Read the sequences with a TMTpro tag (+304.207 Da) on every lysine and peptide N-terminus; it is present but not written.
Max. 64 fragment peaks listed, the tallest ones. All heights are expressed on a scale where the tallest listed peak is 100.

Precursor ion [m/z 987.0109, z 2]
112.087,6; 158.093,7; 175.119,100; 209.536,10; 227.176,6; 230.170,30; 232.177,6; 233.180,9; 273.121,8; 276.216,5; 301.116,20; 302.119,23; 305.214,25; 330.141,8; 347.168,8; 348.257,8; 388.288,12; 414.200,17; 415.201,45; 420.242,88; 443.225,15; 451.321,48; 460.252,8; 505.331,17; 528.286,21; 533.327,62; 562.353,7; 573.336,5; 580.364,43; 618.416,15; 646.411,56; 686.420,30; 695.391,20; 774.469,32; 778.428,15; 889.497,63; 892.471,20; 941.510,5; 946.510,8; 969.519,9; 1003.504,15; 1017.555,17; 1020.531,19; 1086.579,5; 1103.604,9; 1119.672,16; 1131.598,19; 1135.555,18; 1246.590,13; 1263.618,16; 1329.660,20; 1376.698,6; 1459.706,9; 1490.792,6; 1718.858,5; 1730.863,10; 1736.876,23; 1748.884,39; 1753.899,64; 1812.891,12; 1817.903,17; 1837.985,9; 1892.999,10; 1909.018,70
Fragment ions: 451.321 (y1 +K); 580.364 (y2 +E); 695.391 (y3 +D); 420.242 (b1 +D); 533.327 (b2 +L); 646.411 (b3 +I); 774.469 (b4 +Q); 889.497 (b5 +D); 1017.555 (b6 +Q); 1131.598 (b7 +N); 562.353 (y2-H2O); 778.428 (y4-CH4SO); 892.471 (y5-CH4SO); 1020.531 (y6-CH4SO); 1135.555 (y7-CH4SO); 1263.618 (y8-CH4SO); 1376.698 (y9-CH4SO); 1329.660 (b9-CH4SO); 505.331 (a2); 618.416 (a3); 1103.604 (a7); 305.214 (intact tag)
Call: DLIQDQNM[+15.9949]DEK, probability 0.99
PTMs: oxidation on M8; Molecular formula: C70[13C]14H139N17[15N]4O30S; Theoretical neutral mass: 1972.0069 Da; Error: +0.2 ppm; Bonds covered: 10 of 10; Protein: Pinin (PNN, Q9H307); Position in protein: 127-137; Taxon: Homo sapiens

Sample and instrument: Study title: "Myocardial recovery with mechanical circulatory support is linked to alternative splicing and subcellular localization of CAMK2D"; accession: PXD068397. Sample source (organism): Homo sapiens. The peptides come from proteins digested with trypsin. The measurements were made on Q Exactive HF-X. Processing: isotope clusters collapsed and converted to charge 1; other peaks left as measured.